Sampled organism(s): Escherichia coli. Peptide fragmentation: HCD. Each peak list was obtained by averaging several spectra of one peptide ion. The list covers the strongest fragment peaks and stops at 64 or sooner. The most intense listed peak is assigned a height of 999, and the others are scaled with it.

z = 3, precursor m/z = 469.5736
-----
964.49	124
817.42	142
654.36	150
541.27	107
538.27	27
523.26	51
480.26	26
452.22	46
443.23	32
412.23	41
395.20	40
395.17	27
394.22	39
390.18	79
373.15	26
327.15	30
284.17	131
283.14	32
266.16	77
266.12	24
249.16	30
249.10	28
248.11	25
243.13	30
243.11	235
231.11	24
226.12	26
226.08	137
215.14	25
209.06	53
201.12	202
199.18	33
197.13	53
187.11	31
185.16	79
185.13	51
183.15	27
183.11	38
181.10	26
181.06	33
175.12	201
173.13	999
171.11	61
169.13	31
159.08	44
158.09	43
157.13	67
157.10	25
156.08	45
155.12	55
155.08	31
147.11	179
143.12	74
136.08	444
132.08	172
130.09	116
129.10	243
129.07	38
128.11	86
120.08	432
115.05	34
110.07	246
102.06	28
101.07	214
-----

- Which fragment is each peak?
  y_1+ at 147.11, y_2+ at 284.17, y_3+ at 412.23, y_4+ at 541.27, y_5+ at 654.36, y_6+ at 817.42, y_7+ at 964.49, b_2+ at 201.12, b_4+ at 443.23, y_1-H2O+ at 129.10, y_1-NH3+ at 130.09, y_2-H2O+ at 266.16, y_3-H2O+ at 394.22, y_3-NH3+ at 395.20, y_4-H2O+ at 523.26, y_8-NH3++ at 538.27, b_2-H2O+ at 183.11, a_2+ at 173.13, int(LE-CO) at 215.14, int(NQ) at 243.11, int(LE) at 243.13, int(QH) at 266.12, int(NQF) at 390.18, int(EQH) at 395.17, Q immonium at 101.07, E immonium at 102.06, H immonium at 110.07, F immonium at 120.08, Y immonium at 136.08

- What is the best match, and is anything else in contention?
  {"TVNQFYLEQHK": "near certain"}

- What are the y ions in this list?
  y1, y2, y3, y4, y5, y6 and y7.

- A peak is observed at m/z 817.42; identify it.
  The ion y_6+ accounts for m/z 817.42: the last 6 residues (YLEQHK), charge 1+.

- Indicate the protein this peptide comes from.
  Cytoplasmic trehalase (treF, P62601), residues 496 to 506.